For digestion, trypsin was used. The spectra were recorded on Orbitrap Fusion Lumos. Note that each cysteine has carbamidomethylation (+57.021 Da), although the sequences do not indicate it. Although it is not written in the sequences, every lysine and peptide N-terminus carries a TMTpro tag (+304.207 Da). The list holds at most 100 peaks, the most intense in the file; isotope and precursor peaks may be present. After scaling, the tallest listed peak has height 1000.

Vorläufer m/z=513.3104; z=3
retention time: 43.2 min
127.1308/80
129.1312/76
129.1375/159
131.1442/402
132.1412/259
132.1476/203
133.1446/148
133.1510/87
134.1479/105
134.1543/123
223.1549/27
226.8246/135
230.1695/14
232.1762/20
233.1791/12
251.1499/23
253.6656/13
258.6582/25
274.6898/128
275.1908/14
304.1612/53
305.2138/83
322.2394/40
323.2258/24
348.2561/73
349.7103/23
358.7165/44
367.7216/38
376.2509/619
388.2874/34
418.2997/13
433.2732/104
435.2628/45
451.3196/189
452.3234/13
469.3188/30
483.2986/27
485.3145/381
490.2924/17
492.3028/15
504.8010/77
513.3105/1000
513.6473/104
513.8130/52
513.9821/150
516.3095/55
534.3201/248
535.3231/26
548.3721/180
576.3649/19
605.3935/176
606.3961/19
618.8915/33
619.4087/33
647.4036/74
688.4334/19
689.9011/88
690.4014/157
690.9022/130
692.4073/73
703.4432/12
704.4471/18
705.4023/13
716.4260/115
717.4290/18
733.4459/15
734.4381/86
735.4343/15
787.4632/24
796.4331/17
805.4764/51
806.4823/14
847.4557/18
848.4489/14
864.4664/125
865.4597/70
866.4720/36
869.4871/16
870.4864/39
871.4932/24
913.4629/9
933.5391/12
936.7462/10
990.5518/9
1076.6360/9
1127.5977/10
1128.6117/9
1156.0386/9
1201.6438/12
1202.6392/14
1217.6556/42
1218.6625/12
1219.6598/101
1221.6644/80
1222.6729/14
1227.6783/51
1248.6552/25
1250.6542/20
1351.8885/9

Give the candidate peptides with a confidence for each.
QTISAQGPK
ID confidence: 99%

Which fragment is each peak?
127.1308 reporter | 129.1312 reporter | 129.1375 reporter | 131.1442 reporter | 132.1412 reporter | 132.1476 reporter | 133.1446 reporter | 133.1510 reporter | 134.1479 reporter | 134.1543 reporter | 274.6898 y(2)^2 | 275.1908 y(2)^2 iso1 | 305.2138 whole tag | 358.7165 y(4)-NH3^2 | 433.2732 b(1) | 451.3196 y(1) | 452.3234 y(1) iso1 | 513.3105 precursor^3 | 513.6473 precursor^3 iso1 | 513.9821 precursor^3 iso2 | 516.3095 b(2)-H2O | 534.3201 b(2) | 535.3231 b(2) iso1 | 548.3721 y(2) | 605.3935 y(3) | 606.3961 y(3) iso1 | 619.4087 a(3) | 647.4036 b(3) | 716.4260 b(4)-H2O | 717.4290 b(4)-H2O iso1 | 733.4459 y(4) | 734.4381 b(4) | 787.4632 b(5)-H2O | 805.4764 b(5) | 806.4823 b(5) iso1 | 933.5391 b(6) | 990.5518 b(7)

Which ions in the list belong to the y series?
y1, y2, y3 and y4.